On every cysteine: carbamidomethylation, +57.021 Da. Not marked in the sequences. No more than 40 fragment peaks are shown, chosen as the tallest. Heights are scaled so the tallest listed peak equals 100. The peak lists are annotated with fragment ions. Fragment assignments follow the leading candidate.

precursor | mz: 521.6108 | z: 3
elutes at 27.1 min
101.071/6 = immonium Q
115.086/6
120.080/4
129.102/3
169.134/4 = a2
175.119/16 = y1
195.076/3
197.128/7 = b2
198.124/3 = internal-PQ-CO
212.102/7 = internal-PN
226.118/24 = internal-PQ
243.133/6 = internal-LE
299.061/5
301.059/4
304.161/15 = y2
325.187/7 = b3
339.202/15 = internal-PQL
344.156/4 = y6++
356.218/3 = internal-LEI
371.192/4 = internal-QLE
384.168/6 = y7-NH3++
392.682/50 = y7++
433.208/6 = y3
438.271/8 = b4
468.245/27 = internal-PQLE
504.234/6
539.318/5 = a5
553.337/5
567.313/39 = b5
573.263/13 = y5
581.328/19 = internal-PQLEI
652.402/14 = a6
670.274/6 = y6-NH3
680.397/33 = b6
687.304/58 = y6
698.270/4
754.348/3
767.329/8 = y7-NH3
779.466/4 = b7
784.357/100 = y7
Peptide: VPQLEIVPNS[Dehydrated]AEER
Assignment confidence: 90%
Alternatives: none found
Molecular formula: C68H111N19O23; Intensity explained: 92%; Cleavages seen: 11 of 13; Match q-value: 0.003; Protein: Alpha-S1-casein (CSN1S1, P02662); Organism: Bos taurus

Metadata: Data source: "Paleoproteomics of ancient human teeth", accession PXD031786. The sample is from Homo sapiens. Conditions of this sample: material: ancient tooth. Protease: trypsin. The measurements were made on Orbitrap Exploris 480.